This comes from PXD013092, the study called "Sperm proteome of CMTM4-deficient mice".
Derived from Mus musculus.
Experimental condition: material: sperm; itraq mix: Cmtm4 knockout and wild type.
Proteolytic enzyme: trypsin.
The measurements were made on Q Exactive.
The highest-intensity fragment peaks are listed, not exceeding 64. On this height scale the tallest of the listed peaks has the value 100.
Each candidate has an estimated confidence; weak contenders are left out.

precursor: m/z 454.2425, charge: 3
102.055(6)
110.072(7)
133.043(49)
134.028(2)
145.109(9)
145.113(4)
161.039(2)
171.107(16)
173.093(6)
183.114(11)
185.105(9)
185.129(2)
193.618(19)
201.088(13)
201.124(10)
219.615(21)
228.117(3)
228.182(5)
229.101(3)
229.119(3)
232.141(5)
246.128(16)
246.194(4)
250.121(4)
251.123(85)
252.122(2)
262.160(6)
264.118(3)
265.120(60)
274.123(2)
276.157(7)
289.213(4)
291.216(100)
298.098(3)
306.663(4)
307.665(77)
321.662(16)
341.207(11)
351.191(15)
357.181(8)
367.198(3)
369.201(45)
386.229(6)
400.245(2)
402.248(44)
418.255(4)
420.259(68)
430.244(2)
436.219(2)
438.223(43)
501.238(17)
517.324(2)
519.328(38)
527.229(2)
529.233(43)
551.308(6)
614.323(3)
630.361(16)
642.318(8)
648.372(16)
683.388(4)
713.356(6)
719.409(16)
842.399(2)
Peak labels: 291.216 y1, 420.259 y2, 519.328 y3, 648.372 y4, 719.409 y5, 232.141 b1, 369.201 b2, 185.105 b2²⁺, 529.233 b3, 265.120 b3²⁺, 642.318 b4, 321.662 b4²⁺, 713.356 b5, 357.181 b5²⁺, 842.399 b6, 402.248 y2-H2O, 630.361 y4-H2O, 351.191 b2-H2O, 341.207 a2, 501.238 a3, 614.323 a4, 173.093 internal AE-CO, 185.129 internal IA, 201.088 internal AE, 201.124 internal EV-CO, 229.119 internal EV, 246.128 internal C[Carbamidomethyl]I-CO, 274.123 internal C[Carbamidomethyl]I, 298.098 internal HC[Carbamidomethyl], 102.055 Imm-E, 110.072 Imm-H, 133.043 Imm-C(cam), 145.109 whole tag
Candidate: [iTRAQ4plex]-SHC[Carbamidomethyl]IAEVEK[iTRAQ4plex]
Confidence: 99%
Modified residues: an iTRAQ 4-plex tag on the N-terminus, carbamidomethylation on C3 and an iTRAQ 4-plex tag on K9
Elemental formula: C52[13C]6H97N15[15N]2O18S
Monoisotopic mass: 1359.7060 Da
Error: -0.3 ppm
Bonds covered: 8 of 8
Species: Bos taurus
Precursor neutral mass: 1359.706 Da
Order not shown by the fragments: none